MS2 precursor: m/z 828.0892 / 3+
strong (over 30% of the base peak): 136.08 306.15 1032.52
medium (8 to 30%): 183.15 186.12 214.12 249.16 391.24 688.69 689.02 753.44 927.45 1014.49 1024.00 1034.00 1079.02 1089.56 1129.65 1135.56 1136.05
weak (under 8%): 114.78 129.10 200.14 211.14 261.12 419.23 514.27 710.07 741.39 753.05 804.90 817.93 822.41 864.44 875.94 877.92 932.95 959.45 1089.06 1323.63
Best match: AAYIPIPDRVEYTHDVQGFYK
Est. probability: 90%
Elemental formula: C116H168N28O33
Matched intensity: 55%
Protein's organism: Acididesulfobacillus acetoxydans
Assigned peaks:
129.10: y1-H2O
136.08: immonium Y
183.15: IP-CO internal
211.14: IP internal
306.15: b3
391.24: a4
419.23: b4
514.27: y4
741.39: y6
822.41: precursor-NH3 3+
927.45: y15 2+
1024.00: y17-NH3 2+
1032.52: y17 2+
1089.06: y18 2+
1089.56: y18 2+ iso1

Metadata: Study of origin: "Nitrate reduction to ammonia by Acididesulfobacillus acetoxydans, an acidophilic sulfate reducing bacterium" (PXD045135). Source species: Acididesulfobacillus acetoxydans. Acididesulfobacillus acetoxydans, an acidophilic sulfate reducer, was grown with nitrate or sulfate as electron acceptor to find enzymes of dissimilatory nitrate reduction to ammonium. Comparative proteomics of four biological replicates per condition was performed. Sample conditions: strain: DSM 29876; material: cells; medium: anoxic basal medium with glycerol and yeast extract; time: mid-exponential phase; treatment: nitrate as electron acceptor (20 mM nitrate). Protease for the digest: trypsin. Instrument: Orbitrap Exploris 480 (fragmentation by HCD).